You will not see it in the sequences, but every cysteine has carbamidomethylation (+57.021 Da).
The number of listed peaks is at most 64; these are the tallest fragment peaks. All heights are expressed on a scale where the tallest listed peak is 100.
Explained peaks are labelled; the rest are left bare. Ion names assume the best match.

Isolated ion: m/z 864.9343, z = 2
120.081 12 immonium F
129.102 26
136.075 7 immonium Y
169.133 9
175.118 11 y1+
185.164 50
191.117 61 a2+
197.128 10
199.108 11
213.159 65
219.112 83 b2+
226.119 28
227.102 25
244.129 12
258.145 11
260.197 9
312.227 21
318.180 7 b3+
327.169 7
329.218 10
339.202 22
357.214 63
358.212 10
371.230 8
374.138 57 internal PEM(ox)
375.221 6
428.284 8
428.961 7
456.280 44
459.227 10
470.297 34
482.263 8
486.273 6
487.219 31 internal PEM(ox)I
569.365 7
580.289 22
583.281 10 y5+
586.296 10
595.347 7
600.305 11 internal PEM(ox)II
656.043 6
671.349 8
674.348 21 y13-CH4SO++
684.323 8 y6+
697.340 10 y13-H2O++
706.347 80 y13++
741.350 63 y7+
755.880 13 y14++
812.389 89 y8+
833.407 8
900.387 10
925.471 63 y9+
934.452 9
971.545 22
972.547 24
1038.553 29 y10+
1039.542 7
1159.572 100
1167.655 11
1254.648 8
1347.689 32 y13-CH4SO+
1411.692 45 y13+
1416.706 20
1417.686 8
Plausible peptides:
1. AFVPEM(ox)IIAGTSAYSR, probability 0.99
Calculated monoisotopic mass: 1727.8553 Da | Error: -0.7 ppm | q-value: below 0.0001 | Source protein: glycine hydroxymethyltransferase (TRIADDRAFT_53932, B3RMF1) | Residues: 271-286 | Measured neutral mass: 1727.854 Da

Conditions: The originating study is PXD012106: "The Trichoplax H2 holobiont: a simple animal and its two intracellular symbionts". Species of origin: Trichoplax sp. H2. Conditions of this sample: material: whole animals. Enzyme used for proteolysis: trypsin. Spectra were acquired by HCD fragmentation; the instrument was Q Exactive.